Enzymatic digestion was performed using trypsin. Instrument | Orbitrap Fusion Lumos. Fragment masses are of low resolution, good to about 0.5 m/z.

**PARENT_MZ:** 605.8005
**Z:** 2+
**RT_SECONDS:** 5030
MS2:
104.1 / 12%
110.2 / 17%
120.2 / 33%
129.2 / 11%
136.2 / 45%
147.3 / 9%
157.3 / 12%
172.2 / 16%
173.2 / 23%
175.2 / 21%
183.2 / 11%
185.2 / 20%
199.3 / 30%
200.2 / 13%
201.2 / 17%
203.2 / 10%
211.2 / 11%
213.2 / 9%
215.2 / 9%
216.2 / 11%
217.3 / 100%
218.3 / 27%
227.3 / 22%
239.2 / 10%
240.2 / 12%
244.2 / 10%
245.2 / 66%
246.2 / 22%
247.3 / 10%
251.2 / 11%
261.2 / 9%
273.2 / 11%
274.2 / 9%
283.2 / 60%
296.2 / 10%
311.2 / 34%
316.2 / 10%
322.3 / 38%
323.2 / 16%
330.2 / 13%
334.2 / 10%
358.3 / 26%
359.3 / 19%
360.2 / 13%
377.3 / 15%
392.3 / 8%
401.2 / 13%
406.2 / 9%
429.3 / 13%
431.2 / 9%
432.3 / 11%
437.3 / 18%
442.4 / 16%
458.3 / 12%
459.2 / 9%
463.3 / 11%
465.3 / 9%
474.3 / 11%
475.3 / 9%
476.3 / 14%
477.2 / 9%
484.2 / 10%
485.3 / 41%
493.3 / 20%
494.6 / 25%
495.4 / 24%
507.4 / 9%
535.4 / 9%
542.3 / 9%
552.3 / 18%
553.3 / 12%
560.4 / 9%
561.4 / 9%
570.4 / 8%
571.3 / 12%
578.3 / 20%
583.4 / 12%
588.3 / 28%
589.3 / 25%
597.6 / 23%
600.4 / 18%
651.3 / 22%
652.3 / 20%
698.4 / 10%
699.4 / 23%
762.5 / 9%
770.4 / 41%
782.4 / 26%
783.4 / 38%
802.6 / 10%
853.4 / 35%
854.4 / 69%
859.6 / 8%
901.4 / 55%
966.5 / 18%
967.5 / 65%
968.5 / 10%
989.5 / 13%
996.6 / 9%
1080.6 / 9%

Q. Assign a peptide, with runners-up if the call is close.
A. MLLAMVDDFR (very high, 99%)

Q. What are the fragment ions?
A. y1 (175.2), y2 (322.3), y3 (437.3), y4 (552.3), y5 (651.3), y6 (782.4), y7 (853.4), y8 (966.5), b2 (245.2), b3 (358.3), b4 (429.3), b5 (560.4), b2-H2O (227.3), b5-H2O (542.3), a2 (217.3), a3 (330.2), immonium F (120.2)

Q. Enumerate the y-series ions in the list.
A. y1, y2, y3, y4, y5, y6, y7 and y8.

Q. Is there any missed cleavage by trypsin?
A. Count: 0.

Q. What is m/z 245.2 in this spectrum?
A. m/z 245.2 is b2: the first 2 residues (ML), charge 1+.

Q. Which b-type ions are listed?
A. b2, b3, b4 and b5.